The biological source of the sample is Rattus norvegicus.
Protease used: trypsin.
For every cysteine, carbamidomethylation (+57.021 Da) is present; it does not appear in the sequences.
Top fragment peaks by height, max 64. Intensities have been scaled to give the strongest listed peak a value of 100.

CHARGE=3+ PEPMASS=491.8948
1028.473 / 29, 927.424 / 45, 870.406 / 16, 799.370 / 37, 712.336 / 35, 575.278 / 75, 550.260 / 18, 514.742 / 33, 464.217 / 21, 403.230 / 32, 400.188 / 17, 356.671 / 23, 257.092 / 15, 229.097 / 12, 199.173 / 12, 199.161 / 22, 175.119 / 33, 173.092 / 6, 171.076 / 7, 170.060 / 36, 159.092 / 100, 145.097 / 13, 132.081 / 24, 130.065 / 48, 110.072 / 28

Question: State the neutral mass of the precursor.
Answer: Using (m/z − 1.00728) × 3, the mass is 1472.663 Da.

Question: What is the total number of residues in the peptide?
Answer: Peptide length = 14 residues.

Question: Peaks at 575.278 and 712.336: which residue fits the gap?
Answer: Gap 137.058: histidine (H), residue mass 137.059.

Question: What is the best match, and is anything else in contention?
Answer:
1) WSTATGASHGDVER: high, 99%

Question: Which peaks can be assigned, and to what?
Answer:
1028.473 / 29 [y10], 927.424 / 45 [y9], 870.406 / 16 [y8], 799.370 / 37 [y7], 712.336 / 35 [y6], 575.278 / 75 [y5], 550.260 / 18 [y11(2+)], 514.742 / 33 [y10(2+)], 464.217 / 21 [y9(2+)], 403.230 / 32 [y3], 400.188 / 17 [y7(2+)], 356.671 / 23 [y6(2+)], 257.092 / 15 [unknown], 229.097 / 12 [unknown], 199.173 / 12 [unknown], 199.161 / 22 [unknown], 175.119 / 33 [y1], 173.092 / 6 [int TA], 171.076 / 7 [unknown], 170.060 / 36 [unknown], 159.092 / 100 [imm W], 145.097 / 13 [int TA-28], 132.081 / 24 [unknown], 130.065 / 48 [unknown], 110.072 / 28 [imm H]